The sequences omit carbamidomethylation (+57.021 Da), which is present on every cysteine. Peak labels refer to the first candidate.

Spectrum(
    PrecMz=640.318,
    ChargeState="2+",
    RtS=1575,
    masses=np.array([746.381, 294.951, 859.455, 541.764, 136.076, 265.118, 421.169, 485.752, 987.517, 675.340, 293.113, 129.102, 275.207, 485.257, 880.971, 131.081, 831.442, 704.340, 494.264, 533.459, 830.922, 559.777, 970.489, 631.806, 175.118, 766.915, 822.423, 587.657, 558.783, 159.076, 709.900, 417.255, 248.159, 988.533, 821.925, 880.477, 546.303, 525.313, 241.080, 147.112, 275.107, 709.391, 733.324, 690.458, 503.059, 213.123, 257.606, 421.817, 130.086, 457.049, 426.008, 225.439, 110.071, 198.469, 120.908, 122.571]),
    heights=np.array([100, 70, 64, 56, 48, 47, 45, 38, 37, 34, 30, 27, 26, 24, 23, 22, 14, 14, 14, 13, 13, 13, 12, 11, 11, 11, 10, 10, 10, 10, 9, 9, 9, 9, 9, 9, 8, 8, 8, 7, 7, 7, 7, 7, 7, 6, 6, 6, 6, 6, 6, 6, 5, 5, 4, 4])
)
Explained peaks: y1-H2O (129.102) | y1-NH3 (130.086) | imm Y (136.076) | y1 (147.112) | a2 (265.118) | b2-H2O (275.107) | b2 (293.113) | y3 (417.255) | b3 (421.169) | y8-H2O(2+) (485.257) | y8-NH3(2+) (485.752) | y8(2+) (494.264) | y4 (546.303) | y9(2+) (558.783) | p-NH3(2+) (631.806) | y5 (675.340) | y6 (746.381) | y7 (859.455) | y8-NH3 (970.489) | y8 (987.517)
Top hit: YEQLAEQ(deam)NRK
How sure: 0.95
PTMs: deamidation on Q7; Chemical formula: C54H86N16O20; Protein match: Keratin, type I cytoskeletal 10 (KRT10, P13645); Protein positions: 325-334; Measured neutral mass: 1278.621 Da

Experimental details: The analysed material came from Homo sapiens. Frag. method: HCD.